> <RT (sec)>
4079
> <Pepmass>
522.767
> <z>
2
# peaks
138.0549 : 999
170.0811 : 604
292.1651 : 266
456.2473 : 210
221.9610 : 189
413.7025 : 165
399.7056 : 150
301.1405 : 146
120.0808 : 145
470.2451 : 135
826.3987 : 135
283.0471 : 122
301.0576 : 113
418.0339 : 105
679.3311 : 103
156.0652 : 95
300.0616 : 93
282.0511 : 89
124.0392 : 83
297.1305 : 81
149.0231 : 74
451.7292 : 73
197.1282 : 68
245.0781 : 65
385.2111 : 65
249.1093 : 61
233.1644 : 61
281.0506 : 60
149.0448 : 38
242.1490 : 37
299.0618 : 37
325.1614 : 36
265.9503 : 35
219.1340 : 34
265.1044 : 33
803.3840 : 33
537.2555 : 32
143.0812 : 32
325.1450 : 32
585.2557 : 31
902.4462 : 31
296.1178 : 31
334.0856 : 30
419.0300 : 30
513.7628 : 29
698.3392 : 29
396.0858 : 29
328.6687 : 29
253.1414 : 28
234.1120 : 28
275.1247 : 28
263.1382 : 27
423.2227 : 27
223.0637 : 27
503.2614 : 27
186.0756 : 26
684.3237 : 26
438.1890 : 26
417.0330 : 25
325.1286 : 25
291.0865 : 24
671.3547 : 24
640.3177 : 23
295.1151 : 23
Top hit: AAVYHHFIS
Posterior probability: 0.99
Formula: C50H69N13O12; Share of listed intensity explained: 18%; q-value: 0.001; Organism: Homo sapiens; Precursor neutral mass: 1043.519 Da; Peptide ends: one end was not made by the enzyme; Order not fixed by the main ion series: none
Peak annotations: 413.7025: b(7)^2; 120.0808: immonium F; 470.2451: b(8)^2; 826.3987: b(7); 679.3311: b(6); 451.7292: y(7)^2; 242.1490: b(3); 219.1340: y(2); 803.3840: y(6); 143.0812: b(2); 902.4462: y(7); 513.7628: precursor-H2O^2; 503.2614: y(4); 640.3177: y(5)

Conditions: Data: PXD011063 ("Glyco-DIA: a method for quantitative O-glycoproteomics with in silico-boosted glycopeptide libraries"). The sample was prepared from Homo sapiens. Sample conditions: material: serum; depletion: top 12 abundant proteins depleted; extract: Jacalin lectin enrichment (T/Tn glycopeptides), high-pH fractionated. Proteins were cut into peptides with trypsin. Instrument used: Orbitrap Fusion. Fragmentation used: HCD.